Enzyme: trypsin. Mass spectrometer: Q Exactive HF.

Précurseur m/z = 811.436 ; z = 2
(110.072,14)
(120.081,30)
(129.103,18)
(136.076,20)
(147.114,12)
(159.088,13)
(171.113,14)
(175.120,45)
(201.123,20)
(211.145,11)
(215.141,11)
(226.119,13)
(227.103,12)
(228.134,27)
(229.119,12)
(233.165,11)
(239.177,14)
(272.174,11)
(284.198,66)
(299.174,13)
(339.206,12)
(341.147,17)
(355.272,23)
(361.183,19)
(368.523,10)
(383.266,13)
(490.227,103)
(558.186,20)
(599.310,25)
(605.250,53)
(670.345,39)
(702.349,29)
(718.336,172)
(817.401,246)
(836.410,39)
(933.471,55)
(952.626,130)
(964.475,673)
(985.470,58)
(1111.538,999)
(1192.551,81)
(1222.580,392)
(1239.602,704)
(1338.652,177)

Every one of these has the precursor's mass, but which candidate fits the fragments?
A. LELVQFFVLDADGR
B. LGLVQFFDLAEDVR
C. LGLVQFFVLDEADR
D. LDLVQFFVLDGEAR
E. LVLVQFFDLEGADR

Answer: C, LGLVQFFVLDEADR.

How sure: confident, 99%
Peaks accounted for: imm. F = 120.081, b2 = 171.113, y1 = 175.120, int(LD-CO) = 201.123, int(VQ) = 228.134, int(LD) = 229.119, b3 = 284.198, a4 = 355.272, y3 = 361.183, b4 = 383.266, y4 = 490.227, y5 = 605.250, y6 = 718.336, y7 = 817.401, y8 = 964.475, y9 = 1111.538, y10-NH3 = 1222.580, y10 = 1239.602